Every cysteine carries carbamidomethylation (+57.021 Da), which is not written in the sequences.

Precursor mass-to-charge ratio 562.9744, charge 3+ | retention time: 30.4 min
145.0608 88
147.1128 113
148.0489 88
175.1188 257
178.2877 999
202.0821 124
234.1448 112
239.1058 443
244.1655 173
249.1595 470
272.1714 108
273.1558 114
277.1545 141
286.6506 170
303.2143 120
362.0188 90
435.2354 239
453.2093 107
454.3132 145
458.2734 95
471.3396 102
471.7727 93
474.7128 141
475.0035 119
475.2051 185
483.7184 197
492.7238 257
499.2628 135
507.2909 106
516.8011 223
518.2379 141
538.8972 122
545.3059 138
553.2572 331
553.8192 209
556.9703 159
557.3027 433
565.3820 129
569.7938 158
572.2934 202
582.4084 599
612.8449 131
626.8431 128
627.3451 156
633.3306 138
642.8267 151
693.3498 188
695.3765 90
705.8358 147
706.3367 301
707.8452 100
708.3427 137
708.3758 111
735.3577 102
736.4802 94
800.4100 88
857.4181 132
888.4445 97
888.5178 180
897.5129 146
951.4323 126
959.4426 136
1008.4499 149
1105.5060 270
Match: RLALKPGSEYHYPR - almost certain, 99%
Molecular formula: C77H119N23O20 | Calculated monoisotopic mass: 1685.9002 Da | Matched intensity: 33% | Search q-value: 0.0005 | Protein: Hydrogenase-2 operon protein HybA (hybA, P0AAJ9) | Protein positions: 217-230 | Order not fixed by the main ion series: R1-L4, S8-E9
Annotation:
m/z 175.1188: y1+
m/z 272.1714: y2+
m/z 286.6506: y4++
m/z 435.2354: y3+
m/z 454.3132: b4+
m/z 553.2572: y9++
m/z 556.9703: precursor-H2O+++
m/z 557.3027: precursor-NH3+++
m/z 565.3820: b5-NH3+
m/z 572.2934: y4+
m/z 582.4084: b5+
m/z 626.8431: b11++
m/z 627.3451: b11++ iso1
m/z 708.3758: b12++
m/z 735.3577: y5+
m/z 736.4802: b7+
m/z 951.4323: y7+
m/z 1008.4499: y8+
m/z 1105.5060: y9+

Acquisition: This one is from Escherichia coli. Conditions of this sample: run type: fraction series; strain: K12; material: affinity pull-down eluate from cell lysate; genotype: SPA-tagged rpoB; treatment: anti-FLAG pull-down, bait RpoB; extract: sulfo-SDA crosslinked tryptic peptides, peptide size exclusion fraction; fraction: SEC fraction 11. Peptides were produced with trypsin as the protease. Instrument: Orbitrap Fusion Lumos.